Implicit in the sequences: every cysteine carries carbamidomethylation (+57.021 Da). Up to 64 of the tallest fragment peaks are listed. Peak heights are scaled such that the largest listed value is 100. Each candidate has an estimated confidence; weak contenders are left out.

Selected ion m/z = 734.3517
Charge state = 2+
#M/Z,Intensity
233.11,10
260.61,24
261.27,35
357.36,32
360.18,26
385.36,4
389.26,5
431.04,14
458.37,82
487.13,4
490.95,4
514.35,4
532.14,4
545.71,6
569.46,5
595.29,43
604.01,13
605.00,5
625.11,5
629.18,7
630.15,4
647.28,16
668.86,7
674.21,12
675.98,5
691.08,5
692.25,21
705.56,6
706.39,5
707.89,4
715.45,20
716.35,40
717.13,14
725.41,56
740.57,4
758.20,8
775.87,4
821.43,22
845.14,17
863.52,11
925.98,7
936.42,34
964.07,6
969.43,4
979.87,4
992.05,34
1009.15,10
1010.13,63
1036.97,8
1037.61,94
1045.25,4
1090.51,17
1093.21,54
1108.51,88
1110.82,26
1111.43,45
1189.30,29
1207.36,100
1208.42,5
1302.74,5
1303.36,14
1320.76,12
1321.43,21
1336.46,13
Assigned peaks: 357.36 y3 +PIK; 458.37 y4 +T; 692.25 y6 +SF; 821.43 y7 +E; 936.42 y8 +D; 1037.61 y9 +T; 1108.51 y10 +A; 1207.36 y11 +V; 1336.46 y12 +E; 668.86 y12^2; 261.27 b2 +ME; 360.18 b3 +V; 431.04 b4 +A; 532.14 b5 +T; 647.28 b6 +D; 863.52 b8 +ES; 1111.43 b10 +FT; 1321.43 b12 +PI; 1090.51 y10-18; 514.35 b5-18; 629.18 b6-18; 758.20 b7-18; 845.14 b8-18; 233.11 a2; 725.41 p-18^2; 630.15 b6-18+i
Peptide: MEVATDESFTPIK - 99%
Formula: C64H102N14O23S | Error: -5.1 ppm | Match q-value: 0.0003

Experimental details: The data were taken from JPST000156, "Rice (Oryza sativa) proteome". Derived from Oryza sativa. Tryptic digests of cultured rice cell proteins, optionally fractionated by SCX or IEF; nanoLC-MS/MS on an LTQ Orbitrap hybrid ion trap-orbitrap. Sample details: material: undifferentiated cultured cells; extract: tryptic digest; fraction: IEF fraction 1. Digestion protease: trypsin. Mass spectrometer: LTQ Orbitrap. Fragment tolerance: 0.5 m/z.